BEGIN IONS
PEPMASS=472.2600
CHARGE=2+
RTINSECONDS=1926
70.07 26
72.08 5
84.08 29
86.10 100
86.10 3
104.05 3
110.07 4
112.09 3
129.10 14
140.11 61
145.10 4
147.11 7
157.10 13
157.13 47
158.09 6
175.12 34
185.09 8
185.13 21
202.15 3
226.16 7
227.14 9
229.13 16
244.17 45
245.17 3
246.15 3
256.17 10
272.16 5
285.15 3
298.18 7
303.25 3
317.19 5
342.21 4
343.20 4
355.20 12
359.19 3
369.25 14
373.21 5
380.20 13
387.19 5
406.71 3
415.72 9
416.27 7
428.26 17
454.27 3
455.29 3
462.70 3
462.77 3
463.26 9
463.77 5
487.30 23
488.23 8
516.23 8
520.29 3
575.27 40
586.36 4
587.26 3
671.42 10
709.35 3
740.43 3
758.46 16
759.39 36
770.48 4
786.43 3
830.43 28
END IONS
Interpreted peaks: 147.11 y1 +K; 244.17 y2 +P; 373.21 y3 +E; 488.23 y4 +D; 575.27 y5 +S; 759.39 y6 +K[+56.0262]; 380.20 y6^2; 830.43 y7 +A; 415.72 y7^2; 185.13 b2 +LA; 369.25 b3 +K[+56.0262]; 129.10 y1-H2O; 226.16 y2-H2O; 227.14 y2-NH3; 355.20 y3-H2O; 406.71 y7-H2O^2; 157.13 a2; 256.17 int(AK[+56.0262]); 272.16 int(K[+56.0262]S); 343.20 int(AK[+56.0262]S); 387.19 int(K[+56.0262]SD); 516.23 int(K[+56.0262]SDE); 70.07 immonium P; 84.08 immonium K-NH3; 86.10 immonium L/I
Plausible peptides: {"LAK[+56.0262]SDEPK": "90%"}
Modified residues: propionylation on K3
Elemental formula: C41H70N10O15
Monoisotopic mass: 942.5022 Da
Backbone bonds with an ion: 7 of 7
Precursor neutral mass: 942.505 Da
Stretches of unproven order: none

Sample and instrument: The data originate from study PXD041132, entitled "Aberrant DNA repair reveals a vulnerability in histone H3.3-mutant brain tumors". Biological source: Homo sapiens. Recorded for this sample: strain: U2OS; material: cells (histone gel bands from total extract). Peptides were generated by digestion with trypsin. Acquired on Q Exactive HF with HCD.